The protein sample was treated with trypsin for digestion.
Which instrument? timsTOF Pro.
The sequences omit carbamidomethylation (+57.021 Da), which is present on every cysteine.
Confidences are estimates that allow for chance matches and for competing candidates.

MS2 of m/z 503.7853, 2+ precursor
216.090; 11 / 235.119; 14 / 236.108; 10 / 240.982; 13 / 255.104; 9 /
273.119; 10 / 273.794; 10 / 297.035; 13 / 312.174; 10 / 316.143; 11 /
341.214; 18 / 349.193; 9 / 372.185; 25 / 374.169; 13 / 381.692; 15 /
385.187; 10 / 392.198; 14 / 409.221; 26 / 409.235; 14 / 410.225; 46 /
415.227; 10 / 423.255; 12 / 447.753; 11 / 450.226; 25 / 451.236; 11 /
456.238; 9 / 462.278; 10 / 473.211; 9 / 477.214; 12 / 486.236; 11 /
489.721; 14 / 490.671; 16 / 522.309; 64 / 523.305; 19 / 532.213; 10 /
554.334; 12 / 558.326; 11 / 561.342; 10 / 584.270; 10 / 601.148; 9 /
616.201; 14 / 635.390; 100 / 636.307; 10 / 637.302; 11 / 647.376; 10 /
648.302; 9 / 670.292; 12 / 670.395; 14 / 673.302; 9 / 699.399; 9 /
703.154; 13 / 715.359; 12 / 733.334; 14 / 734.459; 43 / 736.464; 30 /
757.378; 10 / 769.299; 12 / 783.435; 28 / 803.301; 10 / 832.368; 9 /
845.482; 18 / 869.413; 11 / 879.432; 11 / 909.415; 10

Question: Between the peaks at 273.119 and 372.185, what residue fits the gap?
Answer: The gap is 99.066, which matches valine (V), residue mass 99.068.

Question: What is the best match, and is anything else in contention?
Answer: GSQVIIPHR - high

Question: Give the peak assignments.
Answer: b3-H2O (255.104), b3 (273.119), y2 (312.174), int. QVI (341.214), b4 (372.185), y3-NH3 (392.198), y3 (409.221), y7-NH3²⁺ (423.255), y4 (522.309), y5 (635.390), y6 (734.459), y7-NH3 (845.482)

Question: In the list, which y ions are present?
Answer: y2, y3, y4, y5 and y6.

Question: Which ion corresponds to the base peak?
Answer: The ion observed at m/z 635.390 is y5. It represents the last 5 residues (IIPHR), charge 1+.

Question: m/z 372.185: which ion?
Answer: m/z 372.185: b4, the first 4 residues (GSQV), charge 1+.